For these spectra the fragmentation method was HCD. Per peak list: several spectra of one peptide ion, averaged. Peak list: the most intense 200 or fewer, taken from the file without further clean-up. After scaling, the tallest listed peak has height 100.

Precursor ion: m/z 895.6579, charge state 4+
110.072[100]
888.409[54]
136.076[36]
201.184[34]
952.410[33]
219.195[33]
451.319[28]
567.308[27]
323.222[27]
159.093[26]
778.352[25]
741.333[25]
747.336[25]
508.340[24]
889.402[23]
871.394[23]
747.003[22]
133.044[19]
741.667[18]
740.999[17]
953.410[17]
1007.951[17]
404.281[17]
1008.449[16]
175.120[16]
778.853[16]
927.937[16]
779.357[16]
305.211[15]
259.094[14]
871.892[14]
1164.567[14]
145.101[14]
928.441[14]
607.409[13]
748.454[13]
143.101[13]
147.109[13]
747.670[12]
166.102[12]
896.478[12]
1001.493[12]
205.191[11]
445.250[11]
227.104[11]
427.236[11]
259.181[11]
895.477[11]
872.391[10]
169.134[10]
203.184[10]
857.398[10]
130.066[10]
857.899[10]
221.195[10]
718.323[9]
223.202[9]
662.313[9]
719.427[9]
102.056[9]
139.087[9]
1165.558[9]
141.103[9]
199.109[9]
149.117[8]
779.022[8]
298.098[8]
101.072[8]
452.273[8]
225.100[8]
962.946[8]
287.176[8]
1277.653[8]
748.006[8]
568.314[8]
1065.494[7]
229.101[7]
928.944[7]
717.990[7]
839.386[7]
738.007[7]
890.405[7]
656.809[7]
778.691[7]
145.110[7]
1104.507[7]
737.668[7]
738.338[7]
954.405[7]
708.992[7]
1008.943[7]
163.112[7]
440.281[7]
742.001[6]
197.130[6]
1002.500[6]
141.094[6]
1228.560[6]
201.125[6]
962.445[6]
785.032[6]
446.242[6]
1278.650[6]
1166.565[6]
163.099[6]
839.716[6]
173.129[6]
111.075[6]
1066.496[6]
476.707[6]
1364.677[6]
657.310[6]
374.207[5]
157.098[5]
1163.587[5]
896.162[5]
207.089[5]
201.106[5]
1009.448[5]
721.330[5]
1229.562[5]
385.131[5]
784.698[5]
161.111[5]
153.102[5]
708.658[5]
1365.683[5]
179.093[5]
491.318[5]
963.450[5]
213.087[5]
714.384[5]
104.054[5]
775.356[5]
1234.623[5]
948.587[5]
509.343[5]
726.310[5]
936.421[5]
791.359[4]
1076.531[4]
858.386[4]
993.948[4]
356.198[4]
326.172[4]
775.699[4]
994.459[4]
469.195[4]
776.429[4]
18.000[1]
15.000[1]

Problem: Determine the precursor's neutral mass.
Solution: Take the m/z, subtract 1.00728, multiply what remains by 4, and you get 3578.602 Da.

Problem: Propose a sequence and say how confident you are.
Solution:
- (+304.21)-FDFPDRDDENWLC(+57.02)HSLYLPESESM(+15.99)TR (prob. 99%)

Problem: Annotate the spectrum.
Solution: imm. E (102.06); imm. M (104.05); imm. H (110.07); imm. H 13C (111.08); imm. C(cam) (133.04); imm. Y (136.08); imm. W (159.09); y1 (175.12); intact tag (305.21); YLP internal (374.21); C(+57.02)HS internal (385.13); y4-64 (446.24); y8(2+) (476.71); b2 (567.31); b2 13C (568.31); b8(2+) (656.81); b8(2+) 13C (657.31); y11-18(2+) (662.31); b3 (714.38); b14(3+) (717.99); b14(3+) 13C (718.32); b9(2+) (721.33); y6 (726.31); b15(3+) (747.00); b15(3+) 13C (747.34); b15(3+) 13C2 (747.67); b15(3+) 13C3 (748.01); b10(2+) (778.35); b10(2+) 13C (778.85); b10(2+) 13C2 (779.36); b16(3+) (784.70); b16(3+) 13C (785.03); y7-64 (791.36); b11(2+) (871.39); b11(2+) 13C (871.89); b11(2+) 13C2 (872.39); y8-64 (888.41); y8-64 13C (889.40); y8-64 13C2 (890.41); b12(2+) (927.94); b12(2+) 13C (928.44); b12(2+) 13C2 (928.94); y8 (952.41); y8 13C (953.41); y8 13C2 (954.41); y9-64 (1001.49); y9-64 13C (1002.50); b13(2+) (1007.95); b13(2+) 13C (1008.45); b13(2+) 13C2 (1008.94); b13(2+) 13C3 (1009.45); y9 (1065.49); y9 13C (1066.50); y10-64 (1164.57); y10-64 13C (1165.56); y10-64 13C2 (1166.57); y10 (1228.56); y10 13C (1229.56); y11-64 (1277.65); y11-64 13C (1278.65); y12-64 (1364.68); y12-64 13C (1365.68)